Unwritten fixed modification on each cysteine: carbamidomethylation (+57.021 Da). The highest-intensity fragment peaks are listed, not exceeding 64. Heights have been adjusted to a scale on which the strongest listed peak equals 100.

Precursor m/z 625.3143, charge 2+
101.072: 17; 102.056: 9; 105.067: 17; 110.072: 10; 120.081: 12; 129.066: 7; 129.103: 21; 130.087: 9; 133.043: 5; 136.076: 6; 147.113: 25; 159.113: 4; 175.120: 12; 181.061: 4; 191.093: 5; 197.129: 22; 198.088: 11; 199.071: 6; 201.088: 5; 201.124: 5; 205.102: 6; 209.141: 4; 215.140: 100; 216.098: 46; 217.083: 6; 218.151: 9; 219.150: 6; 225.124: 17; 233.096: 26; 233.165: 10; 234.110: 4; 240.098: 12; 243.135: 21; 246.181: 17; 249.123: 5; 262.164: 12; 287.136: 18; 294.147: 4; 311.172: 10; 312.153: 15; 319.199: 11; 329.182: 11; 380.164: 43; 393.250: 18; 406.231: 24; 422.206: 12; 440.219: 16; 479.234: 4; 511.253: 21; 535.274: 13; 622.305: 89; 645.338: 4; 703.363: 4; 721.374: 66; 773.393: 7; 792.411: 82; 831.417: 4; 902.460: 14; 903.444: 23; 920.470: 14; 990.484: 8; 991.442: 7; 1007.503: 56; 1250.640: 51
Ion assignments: 147.113 is y1, 218.151 is y2, 319.199 is y3, 406.231 is y4, 535.274 is y5, 622.305 is y6, 721.374 is y7, 792.411 is y8, 920.470 is y9, 1007.503 is y10, 243.135 is b2, 129.103 is y1-H2O, 130.087 is y1-NH3, 201.124 is y2-NH3, 703.363 is y7-H2O, 902.460 is y9-H2O, 903.444 is y9-NH3, 990.484 is y10-NH3, 225.124 is b2-H2O, 312.153 is b3-H2O, 440.219 is b4-H2O, 511.253 is b5-H2O, 102.056 is a1, 215.140 is a2, 198.088 is int. SQ-H2O, 199.071 is int. SE-H2O, 216.098 is int. SQ, 217.083 is int. SE, 287.136 is int. SQA, 311.172 is int. LSQ-H2O, 329.182 is int. LSQ, 101.072 is imm Q
Candidates:
* ELSQAVSESTAK	near certain
Modifications: none
Formula: C51H88N14O22
Theoretical neutral mass: 1248.6198 Da
Precursor error: -4.6 ppm
Share of listed intensity explained: 68%
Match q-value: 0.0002
From protein: Penicillin-binding protein A (pbpA2, A0ABY3YZR8)
Taxon: Streptomyces rimosus

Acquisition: The material is from Streptomyces rimosus subsp. rimosus. Recorded for this sample: material: cells. The peptides result from digestion with trypsin. The data come from Q Exactive HF. Multiply charged fragments may be listed at their singly charged m/z, since the data were charge-deconvoluted.